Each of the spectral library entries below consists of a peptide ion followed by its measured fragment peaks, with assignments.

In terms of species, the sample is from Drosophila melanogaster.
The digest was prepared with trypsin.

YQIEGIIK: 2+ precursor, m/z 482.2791
110.071 18
119.049 5
120.081 13
129.102 11 y1-H2O
130.086 9 y1-NH3
136.076 100 immonium Y
147.045 10
147.113 16 y1
155.082 6
158.092 4
175.119 23
181.098 31
182.118 8
183.150 18
185.166 4
187.144 5
197.129 7
199.181 7
201.124 5
211.145 5
215.139 4
225.099 10
227.104 13
240.134 4
243.135 6
258.077 4
260.198 21 y2
275.105 7 b2-NH3
284.129 5
292.130 20 b2
300.157 16 internal IEG
304.164 8
305.137 7
306.077 15
309.157 7
327.168 17
335.148 5
353.155 4
373.280 4 y3
378.225 8
382.248 8
385.247 5
391.167 14
391.744 5 y7-H2O(2+)
403.231 7
411.192 7
413.242 12 internal IEGI
430.304 10 y4
454.208 4
474.270 40
496.282 4
508.286 5
509.294 7
524.277 4
545.307 67
559.348 15 y5
607.355 8
608.362 23
658.390 12
672.432 36 y6
679.342 8
755.444 4
783.464 24 y7-NH3
800.493 8 y7
ID confidence: 0.99

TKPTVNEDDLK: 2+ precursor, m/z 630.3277
110.071 11
120.081 10
129.102 100 y1-H2O
130.087 13 y1-NH3
134.965 6
134.978 5
136.076 8
147.113 24 y1
175.119 21
178.943 8
190.055 15
199.955 8
201.124 9
204.136 8
212.141 15 b2-H2O
213.162 9
215.140 10
230.151 22 b2
258.110 10
260.198 20 y2
266.885 8
280.167 11
303.211 8
314.176 7
371.195 25
409.144 8
475.205 9
497.218 10
498.602 8
514.190 12
515.759 23 y9(2+)
518.083 10
584.315 9
586.319 10
590.310 11
598.821 15
601.633 9
603.284 9
612.370 10
613.355 24
688.898 8
771.320 12
832.396 12
889.413 9
933.449 15 y8
1030.511 69 y9
ID confidence: 0.99